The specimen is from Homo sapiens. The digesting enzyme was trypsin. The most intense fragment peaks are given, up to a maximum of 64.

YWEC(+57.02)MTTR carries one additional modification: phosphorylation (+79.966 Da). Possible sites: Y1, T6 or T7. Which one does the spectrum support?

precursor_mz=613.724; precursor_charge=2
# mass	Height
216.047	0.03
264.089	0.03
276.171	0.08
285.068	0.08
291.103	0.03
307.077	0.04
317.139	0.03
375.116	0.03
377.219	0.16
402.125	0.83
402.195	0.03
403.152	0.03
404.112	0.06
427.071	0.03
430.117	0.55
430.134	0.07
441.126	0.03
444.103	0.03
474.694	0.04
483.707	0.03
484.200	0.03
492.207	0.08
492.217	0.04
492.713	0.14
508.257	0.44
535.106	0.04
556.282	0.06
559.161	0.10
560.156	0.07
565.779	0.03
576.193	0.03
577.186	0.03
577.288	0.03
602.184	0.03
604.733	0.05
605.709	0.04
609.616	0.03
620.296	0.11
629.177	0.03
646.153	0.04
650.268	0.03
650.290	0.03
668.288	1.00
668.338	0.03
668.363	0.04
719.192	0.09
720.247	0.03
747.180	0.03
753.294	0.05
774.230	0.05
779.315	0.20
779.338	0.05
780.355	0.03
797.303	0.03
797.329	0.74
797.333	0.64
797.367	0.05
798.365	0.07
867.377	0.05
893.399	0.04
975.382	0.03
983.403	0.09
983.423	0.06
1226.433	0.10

Looking at b(2) at 430.117, y(5) at 668.288 and y(6) at 797.329, the match is with Y1, not with T6. Judged by b(2) at 430.117, y(5) at 668.288 and y(6) at 797.329, the fit is to Y1 and not to T7. The site is Y1: Y(+79.97)WEC(+57.02)MTTR.

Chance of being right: 99%
Fragment ions: y(2) at 276.17, y(3) at 377.22, a(2) at 402.13, b(2) at 430.12, y(7)++ at 492.21, y(4) at 508.26, b(3) at 559.16, y(5)-H2O at 650.27, y(5) at 668.29, b(4) at 719.19, y(6)-H2O at 779.32, y(6) at 797.33, y(7) at 983.40, precursor at 1226.43